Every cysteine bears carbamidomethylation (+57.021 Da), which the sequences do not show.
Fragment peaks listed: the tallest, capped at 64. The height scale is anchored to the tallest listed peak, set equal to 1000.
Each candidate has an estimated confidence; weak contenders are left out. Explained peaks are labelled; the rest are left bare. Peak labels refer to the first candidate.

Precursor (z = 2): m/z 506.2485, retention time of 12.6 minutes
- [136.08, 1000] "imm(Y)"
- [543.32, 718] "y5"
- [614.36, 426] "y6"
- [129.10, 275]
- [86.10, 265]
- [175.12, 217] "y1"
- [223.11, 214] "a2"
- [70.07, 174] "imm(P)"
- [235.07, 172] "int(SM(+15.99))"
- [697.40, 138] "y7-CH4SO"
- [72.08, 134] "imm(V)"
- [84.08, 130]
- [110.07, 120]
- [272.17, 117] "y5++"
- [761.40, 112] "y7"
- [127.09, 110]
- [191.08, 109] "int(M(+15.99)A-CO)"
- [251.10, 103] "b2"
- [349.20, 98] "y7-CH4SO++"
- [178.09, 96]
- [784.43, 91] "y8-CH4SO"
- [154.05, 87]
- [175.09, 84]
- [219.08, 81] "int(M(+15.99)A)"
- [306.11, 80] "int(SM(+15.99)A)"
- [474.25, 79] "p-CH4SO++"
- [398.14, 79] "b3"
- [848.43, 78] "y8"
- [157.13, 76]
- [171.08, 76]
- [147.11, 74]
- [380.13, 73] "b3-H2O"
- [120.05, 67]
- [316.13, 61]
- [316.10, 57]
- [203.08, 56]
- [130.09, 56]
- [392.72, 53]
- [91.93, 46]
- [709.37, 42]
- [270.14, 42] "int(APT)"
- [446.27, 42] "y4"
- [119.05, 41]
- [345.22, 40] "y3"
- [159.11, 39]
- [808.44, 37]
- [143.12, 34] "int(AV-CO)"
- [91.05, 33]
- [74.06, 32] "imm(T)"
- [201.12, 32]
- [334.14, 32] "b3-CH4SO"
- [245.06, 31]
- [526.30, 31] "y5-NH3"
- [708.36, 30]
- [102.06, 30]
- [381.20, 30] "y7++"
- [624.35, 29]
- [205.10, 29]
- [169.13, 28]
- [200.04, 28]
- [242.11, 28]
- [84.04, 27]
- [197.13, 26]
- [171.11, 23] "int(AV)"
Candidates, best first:
  YSM(+15.99)APTAVR | confident
Formula: C43H70N12O14S | Calculated mass: 1010.4855 Da | Bonds covered: 7 of 8 | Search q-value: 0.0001 | From protein: Phosphoglycerate kinase (pgk, A3DBQ0) | Order not shown by the fragments: A7-V8

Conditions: Digestion was done with trypsin. Instrument: Q Exactive, HCD.